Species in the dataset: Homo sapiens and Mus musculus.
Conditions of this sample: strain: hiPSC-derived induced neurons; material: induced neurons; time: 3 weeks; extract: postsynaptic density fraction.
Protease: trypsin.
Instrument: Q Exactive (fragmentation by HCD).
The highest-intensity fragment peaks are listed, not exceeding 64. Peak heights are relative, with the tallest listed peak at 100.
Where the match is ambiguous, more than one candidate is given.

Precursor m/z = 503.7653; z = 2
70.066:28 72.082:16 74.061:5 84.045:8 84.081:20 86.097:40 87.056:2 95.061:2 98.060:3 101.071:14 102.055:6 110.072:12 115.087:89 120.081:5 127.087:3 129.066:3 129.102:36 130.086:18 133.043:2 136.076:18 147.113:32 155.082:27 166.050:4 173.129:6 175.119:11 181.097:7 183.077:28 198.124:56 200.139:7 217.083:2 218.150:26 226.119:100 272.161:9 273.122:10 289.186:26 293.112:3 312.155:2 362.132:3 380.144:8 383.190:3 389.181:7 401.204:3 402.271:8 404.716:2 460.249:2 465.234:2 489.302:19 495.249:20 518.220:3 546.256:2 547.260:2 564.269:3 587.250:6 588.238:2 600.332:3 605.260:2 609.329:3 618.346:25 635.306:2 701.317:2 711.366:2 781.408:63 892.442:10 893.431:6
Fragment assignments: y_1 +K at 147.113, y_2 +A at 218.150, y_3 +A at 289.186, y_4 +L at 402.271, y_5 +S at 489.302, y_6 +E at 618.346, y_7 +Y at 781.408, b_1 +(+26)-A at 98.060, b_2 +Q at 226.119, b_3 +Y at 389.181, b_4 +E at 518.220, b_5 +S at 605.260, y_1-H2O at 129.102, y_1-NH3 at 130.086, y_2-H2O at 200.139, y_3-NH3 at 272.161, y_6-H2O at 600.332, y_8-NH3 at 892.442, b_5-H2O at 587.250, b_6-NH3 at 701.317, a_1 at 70.066, a_2 at 198.124, precursor-NH3++ at 495.249, internal-ES at 217.083, internal-YE at 293.112, internal-YES-H2O at 362.132, internal-YES at 380.144, internal-ESLA at 401.204, imm E-H2O at 84.045, imm K-NH3 at 84.081, imm L/I at 86.097, imm Q at 101.071, imm E at 102.055, imm Y at 136.076
Proposed sequence: (+26)-AQYESLAAK 0.45 / (+26)-AQYESIAAK 0.45
These differ only by I and L, which have the same mass.